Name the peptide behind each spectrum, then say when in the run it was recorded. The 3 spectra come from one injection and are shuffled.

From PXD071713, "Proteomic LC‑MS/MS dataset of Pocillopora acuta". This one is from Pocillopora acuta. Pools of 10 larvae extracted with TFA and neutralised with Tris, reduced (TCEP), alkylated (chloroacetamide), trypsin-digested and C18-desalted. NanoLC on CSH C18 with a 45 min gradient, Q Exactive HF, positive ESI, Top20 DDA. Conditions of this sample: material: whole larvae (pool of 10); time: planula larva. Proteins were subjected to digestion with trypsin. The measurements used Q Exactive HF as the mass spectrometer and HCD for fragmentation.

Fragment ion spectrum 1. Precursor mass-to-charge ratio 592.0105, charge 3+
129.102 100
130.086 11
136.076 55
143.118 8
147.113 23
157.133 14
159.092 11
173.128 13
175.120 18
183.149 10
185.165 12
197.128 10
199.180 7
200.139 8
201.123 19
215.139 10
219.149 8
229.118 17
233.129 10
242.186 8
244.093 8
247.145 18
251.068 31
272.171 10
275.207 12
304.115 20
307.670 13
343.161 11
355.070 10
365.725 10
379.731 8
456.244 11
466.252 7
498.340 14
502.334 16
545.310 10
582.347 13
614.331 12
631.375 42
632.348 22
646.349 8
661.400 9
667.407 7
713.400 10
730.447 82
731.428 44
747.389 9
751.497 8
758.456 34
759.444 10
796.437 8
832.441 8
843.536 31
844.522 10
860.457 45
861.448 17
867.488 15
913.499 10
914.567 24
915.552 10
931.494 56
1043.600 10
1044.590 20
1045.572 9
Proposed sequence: KGVM[Oxidation]LSVEAIVENLKK (very high, 99%)
Fragment annotation:
129.102: y1-H2O
130.086: y1-NH3
147.113: y1
173.128: internal LS-CO
201.123: internal LS
229.118: internal VE
242.186: internal LK
244.093: internal EN
275.207: y2
307.670: b6-H2O++
343.161: internal VEN
365.725: y6++
456.244: internal IVEN
466.252: b9++
502.334: y4
545.310: b5
614.331: b6-H2O
631.375: y5
632.348: b6
713.400: b7-H2O
730.447: y6
843.536: y7
860.457: b8
867.488: b9-CH4SO
913.499: b9-H2O
914.567: y8
931.494: b9
1043.600: y9
1044.590: b10
RT (min): 38.4

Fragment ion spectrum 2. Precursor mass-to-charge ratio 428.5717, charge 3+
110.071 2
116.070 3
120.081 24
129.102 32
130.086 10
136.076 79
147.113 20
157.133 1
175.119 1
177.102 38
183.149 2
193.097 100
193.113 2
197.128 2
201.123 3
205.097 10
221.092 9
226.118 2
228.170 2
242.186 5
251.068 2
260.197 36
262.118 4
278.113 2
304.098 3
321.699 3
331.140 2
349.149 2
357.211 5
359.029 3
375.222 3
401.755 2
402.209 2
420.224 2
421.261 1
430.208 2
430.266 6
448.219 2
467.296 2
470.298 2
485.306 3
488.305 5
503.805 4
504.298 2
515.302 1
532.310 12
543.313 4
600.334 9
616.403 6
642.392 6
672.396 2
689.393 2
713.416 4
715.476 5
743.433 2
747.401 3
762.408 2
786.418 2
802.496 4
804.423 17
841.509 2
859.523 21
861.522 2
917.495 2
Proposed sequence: GYGFGSVKLDLK (very high, 99%)
Fragment annotation:
120.081: imm. F
129.102: y1-H2O
130.086: y1-NH3
136.076: imm. Y
147.113: y1
177.102: internal GF-CO
193.097: a2
205.097: internal GF
221.092: b2
228.170: internal VK
242.186: y2-H2O
260.197: y2
262.118: internal GFG
278.113: b3
349.149: internal GFGS
357.211: y3-H2O
375.222: y3
401.755: y7++
421.261: y8-H2O++
430.266: y8++
470.298: y4-H2O
488.305: y4
503.805: y9++
532.310: y10++
616.403: y5
715.476: y6
802.496: y7
841.509: y8-H2O
859.523: y8
RT (min): 32.9

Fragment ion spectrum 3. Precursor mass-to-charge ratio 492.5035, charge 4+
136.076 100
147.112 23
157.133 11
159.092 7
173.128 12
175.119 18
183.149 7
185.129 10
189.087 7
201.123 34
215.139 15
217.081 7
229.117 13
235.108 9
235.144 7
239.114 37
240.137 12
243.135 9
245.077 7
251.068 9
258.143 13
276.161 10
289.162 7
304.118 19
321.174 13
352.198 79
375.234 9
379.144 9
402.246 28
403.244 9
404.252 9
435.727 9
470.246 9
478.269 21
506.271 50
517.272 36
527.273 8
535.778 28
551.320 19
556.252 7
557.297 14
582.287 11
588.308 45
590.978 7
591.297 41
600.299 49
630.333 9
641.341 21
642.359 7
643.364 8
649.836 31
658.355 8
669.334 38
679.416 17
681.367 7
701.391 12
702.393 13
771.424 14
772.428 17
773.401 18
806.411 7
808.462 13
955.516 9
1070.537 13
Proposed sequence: THLPGYVEDFEKFKEK (very high, 99%)
Fragment annotation:
136.076: imm. Y
147.112: y1
201.123: internal VE-CO
217.081: internal ED-CO
229.117: internal VE
239.114: b2
245.077: internal ED
258.143: y2-H2O
276.161: y2
352.198: b3
404.252: y3
478.269: y7++
506.271: b5
527.273: y8-NH3++
535.778: y8++
551.320: y4
591.297: y9-H2O++
600.299: y9++
641.341: a6
649.836: y10++
669.334: b6
679.416: y5
808.462: y6
955.516: y7
1070.537: y8
Likely also present: LAKLESELADINR [z=3] - y1 175.119, b2 185.129, y2 289.162, y3 402.246, y4 517.272, y5 588.308, y6 701.391, b7 771.424
RT (min): 29.1